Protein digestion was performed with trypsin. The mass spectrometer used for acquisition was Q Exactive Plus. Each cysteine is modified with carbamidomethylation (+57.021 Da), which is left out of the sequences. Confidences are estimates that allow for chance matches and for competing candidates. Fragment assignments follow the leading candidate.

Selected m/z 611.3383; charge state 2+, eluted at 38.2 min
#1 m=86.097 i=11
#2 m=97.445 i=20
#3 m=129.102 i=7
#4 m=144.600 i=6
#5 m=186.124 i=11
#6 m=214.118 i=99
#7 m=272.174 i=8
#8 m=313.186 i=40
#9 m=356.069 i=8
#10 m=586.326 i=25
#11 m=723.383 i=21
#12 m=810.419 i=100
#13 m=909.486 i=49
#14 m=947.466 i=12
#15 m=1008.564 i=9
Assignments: 272.174 -> y2 | 586.326 -> y5 | 723.383 -> y6 | 810.419 -> y7 | 909.486 -> y8 | 1008.564 -> y9 | 214.118 -> b2 | 313.186 -> b3 | 186.124 -> a2
Top hit: VNVVSHNVTPR (99%)
Modifications: none
Chemical formula: C52H88N18O16
Monoisotopic mass: 1220.6626 Da
Error: -0.4 ppm
Bonds covered: 6 of 10
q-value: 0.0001
Source protein: von Willebrand factor A domain-related protein (PBANKA_1228900, A0A509AUQ1)
Species: Plasmodium berghei
Residues the ladder does not order: V1-N2, N7-T9, P10-R11